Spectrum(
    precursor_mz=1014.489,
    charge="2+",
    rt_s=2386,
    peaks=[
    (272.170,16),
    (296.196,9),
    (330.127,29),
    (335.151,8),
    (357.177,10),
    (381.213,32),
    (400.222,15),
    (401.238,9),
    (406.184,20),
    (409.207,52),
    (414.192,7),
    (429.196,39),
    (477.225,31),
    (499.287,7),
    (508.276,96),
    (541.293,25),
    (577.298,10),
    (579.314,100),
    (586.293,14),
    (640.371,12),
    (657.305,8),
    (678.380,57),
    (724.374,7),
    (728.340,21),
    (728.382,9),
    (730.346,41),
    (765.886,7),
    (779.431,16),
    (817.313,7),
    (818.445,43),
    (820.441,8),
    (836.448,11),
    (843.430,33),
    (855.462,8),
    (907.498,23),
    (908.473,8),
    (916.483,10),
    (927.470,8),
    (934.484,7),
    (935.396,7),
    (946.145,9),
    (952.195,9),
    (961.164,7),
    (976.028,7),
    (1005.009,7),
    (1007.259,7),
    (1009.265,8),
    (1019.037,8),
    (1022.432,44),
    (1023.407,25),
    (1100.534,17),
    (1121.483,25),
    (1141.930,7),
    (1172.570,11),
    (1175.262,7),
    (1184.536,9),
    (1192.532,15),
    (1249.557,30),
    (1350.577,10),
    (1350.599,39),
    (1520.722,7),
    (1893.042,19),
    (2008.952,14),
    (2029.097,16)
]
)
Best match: (pyro)-QTPVVAVTGAVSDDEVAAC(cam)R
Confidence: confident
Other contenders: nothing close
Mods: cyclisation to pyroglutamate on the N-terminus and carbamidomethylation on C19; Calculated mass: 2026.9630 Da; Intensity explained: 54%; Backbone bonds with an ion: 12 of 19; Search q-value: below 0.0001; Species: Caulobacter vibrioides; Stretches of unproven order: Q1-V4, D13-V16, C19-R20
Labelled peaks:
335.151,y2 +C(cam)R
406.184,y3 +A
477.225,y4 +A
935.396,y8
1022.432,y9 +S
1121.483,y10 +V
1192.532,y11 +A
1249.557,y12 +G
1350.599,y13 +T
1520.722,y15 +AV
409.207,b4
508.276,b5 +V
579.314,b6 +A
678.380,b7 +V
779.431,b8 +T
836.448,b9 +G
907.498,b10 +A
818.445,b9-H2O
381.213,a4
296.196,int PVV

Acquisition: The biological material was derived from Caulobacter vibrioides NA1000. Recorded for this sample: strain: NA1000; material: whole cells. The proteins underwent trypsin digestion. Which instrument? timsTOF Pro.